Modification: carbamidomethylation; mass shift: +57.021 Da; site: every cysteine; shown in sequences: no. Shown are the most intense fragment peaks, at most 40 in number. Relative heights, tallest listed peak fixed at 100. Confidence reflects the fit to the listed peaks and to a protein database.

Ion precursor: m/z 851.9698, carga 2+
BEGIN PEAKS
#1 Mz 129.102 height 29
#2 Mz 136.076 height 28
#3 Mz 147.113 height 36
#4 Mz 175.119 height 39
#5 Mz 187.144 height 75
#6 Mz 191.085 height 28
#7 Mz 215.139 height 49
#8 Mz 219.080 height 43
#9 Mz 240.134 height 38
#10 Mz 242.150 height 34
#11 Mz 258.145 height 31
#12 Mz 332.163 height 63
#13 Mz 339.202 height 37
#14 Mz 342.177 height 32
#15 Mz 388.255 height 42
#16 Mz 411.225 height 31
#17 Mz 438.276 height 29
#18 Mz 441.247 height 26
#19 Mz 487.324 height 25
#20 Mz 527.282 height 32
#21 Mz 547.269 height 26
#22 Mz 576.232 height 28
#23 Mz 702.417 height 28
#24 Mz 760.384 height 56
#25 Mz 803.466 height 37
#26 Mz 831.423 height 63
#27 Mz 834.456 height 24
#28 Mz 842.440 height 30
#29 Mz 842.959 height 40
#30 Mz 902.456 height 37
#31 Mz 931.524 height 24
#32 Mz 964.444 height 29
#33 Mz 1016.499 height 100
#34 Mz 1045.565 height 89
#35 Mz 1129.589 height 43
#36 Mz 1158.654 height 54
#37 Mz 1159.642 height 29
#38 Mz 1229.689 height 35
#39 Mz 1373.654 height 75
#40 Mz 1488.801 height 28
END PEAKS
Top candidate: TITGTALNQTSQVLQK
Posterior probability: 0.99
Mods: none
Theoretical neutral mass: 1701.9261 Da
Precursor mass error: -0.6 ppm
Backbone bonds with an ion: 10 of 15
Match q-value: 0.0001
Order taken from the database: T1-I2, T3-T5, S11-Q12, L14-Q15
Annotated peaks:
y1-H2O	129.102
y1	147.113
a2	187.144
b2	215.139
y2-NH3	258.145
y3	388.255
y4	487.324
b6-H2O	527.282
y6	702.417
y7	803.466
precursor-H2O++	842.959
y8	931.524
y9	1045.565
y10	1158.654
y11	1229.689
y14	1488.801
Further peaks fit a co-eluting peptide: M[+15.9949]AIDEINAAGGVEVDGK, charge 2, m/z 852.91; its peaks: b2 219.080, b3 332.163, y5 547.269, b5 576.232, y8 760.384, y9 831.423, y10 902.456, y11 1016.499, y12 1129.589, y14 1373.654

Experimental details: The sample: organism: Synechococcus; treatment: uninfected. Digestion enzyme: trypsin. Precursors were fragmented using HCD; instrument: Q Exactive.